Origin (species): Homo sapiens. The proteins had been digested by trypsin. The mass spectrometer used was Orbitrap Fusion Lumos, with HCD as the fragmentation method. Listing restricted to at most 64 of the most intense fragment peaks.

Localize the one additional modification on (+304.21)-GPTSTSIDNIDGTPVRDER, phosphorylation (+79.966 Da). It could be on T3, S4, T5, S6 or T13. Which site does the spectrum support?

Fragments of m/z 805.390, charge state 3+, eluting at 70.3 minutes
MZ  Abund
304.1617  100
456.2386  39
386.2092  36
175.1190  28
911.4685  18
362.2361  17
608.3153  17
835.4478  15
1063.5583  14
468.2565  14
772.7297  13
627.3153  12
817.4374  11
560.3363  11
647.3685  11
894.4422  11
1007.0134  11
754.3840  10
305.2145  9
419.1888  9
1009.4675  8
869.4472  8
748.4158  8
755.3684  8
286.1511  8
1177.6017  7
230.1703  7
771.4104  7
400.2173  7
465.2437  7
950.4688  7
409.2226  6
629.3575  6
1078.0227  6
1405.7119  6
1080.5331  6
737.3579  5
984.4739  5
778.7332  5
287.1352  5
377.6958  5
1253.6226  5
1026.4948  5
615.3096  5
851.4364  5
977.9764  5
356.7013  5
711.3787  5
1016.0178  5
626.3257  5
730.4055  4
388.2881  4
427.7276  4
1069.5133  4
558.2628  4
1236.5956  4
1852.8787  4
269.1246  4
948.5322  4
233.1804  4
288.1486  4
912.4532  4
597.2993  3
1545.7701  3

The modification sits at T13, so the peptide is (+304.21)-GPTSTSIDNIDGT(+79.97)PVRDER. Take b6 at 835.4478, b8 at 1063.5583 and b9 at 1177.6017: this evidence fits T13 and not S6. Take b5 at 748.4158, b6 at 835.4478 and b8 at 1063.5583: this evidence fits T13 and not T5. The assignment to T13 agrees with b4 at 647.3685, b6 at 835.4478 and b8 at 1063.5583, while the assignment to S4 does not.

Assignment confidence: high
Labelled peaks: 175.1190 is y1, 304.1617 is y2, 419.1888 is y3, 288.1486 is y4++, 771.4104 is y6, 386.2092 is y6++, 362.2361 is b1, 560.3363 is b3, 647.3685 is b4, 748.4158 is b5, 835.4478 is b6, 948.5322 is b7, 1063.5583 is b8, 1177.6017 is b9, 1405.7119 is b11, 286.1511 is y2-H2O, 287.1352 is y2-NH3, 558.2628 is y4-NH3, 754.3840 is y6-NH3, 377.6958 is y6-NH3++, 427.7276 is y7-H3PO4++, 911.4685 is y8-H3PO4, 456.2386 is y8-H3PO4++, 1026.4948 is y9-H3PO4, 1253.6226 is y11-H3PO4, 627.3153 is y11-H3PO4++, 977.9764 is y18-H3PO4++, 629.3575 is b4-H2O, 730.4055 is b5-H2O, 817.4374 is b6-H2O, 1545.7701 is b13-H3PO4, 1007.0134 is b17-H3PO4++, 772.7297 is precursor-H3PO4+++, 468.2565 is internal-PVRD, 597.2993 is internal-PVRDE, 305.2145 is tag ion